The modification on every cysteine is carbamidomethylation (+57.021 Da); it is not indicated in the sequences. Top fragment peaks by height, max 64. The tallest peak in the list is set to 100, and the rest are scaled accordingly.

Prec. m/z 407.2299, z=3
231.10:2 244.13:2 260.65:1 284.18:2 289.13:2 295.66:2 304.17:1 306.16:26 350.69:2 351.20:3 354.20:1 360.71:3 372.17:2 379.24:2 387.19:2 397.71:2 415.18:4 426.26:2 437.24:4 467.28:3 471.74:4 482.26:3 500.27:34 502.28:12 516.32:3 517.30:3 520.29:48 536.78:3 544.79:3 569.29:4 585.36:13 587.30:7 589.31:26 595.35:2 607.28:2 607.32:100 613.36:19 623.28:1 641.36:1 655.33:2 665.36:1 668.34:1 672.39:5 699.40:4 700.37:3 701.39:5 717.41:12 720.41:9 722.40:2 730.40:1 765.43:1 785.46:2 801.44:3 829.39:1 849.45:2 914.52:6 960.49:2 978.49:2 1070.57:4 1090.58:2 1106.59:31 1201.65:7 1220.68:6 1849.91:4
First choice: LKEEISK(+86.04)MR 90%
Monoisotopic mass: 1218.6642 Da | Cleavages seen: 7 of 8 | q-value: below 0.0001 | Protein match: Stress-70 protein, mitochondrial (Hspa9, P38647) | Position in protein: 611-619 | Protein's organism: Mus musculus
Ion assignments:
y2 306.16
y3 520.29
y3^2 260.65
y4 607.32
y4^2 304.17
y5 720.41
y5^2 360.71
y6 849.45
y7 978.49
y8 1106.59
b4 500.27
b5 613.36
b6^2 350.69
b7 914.52
y2-NH3 289.13
y3-H2O 502.28
y4-H2O 589.31
y7-H2O 960.49
y8-H2O^2 544.79
b3-NH3 354.20
b4-H2O 482.26
b5-H2O 595.35
a5 585.36
int(KEE) 387.19

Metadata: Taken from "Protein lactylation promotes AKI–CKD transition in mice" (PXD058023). The material is from Mus musculus. Sample conditions: material: kidney. Peptides were produced with trypsin as the protease. Which instrument? timsTOF Pro. Multiply charged fragments may be listed at their singly charged m/z, since the data were charge-deconvoluted.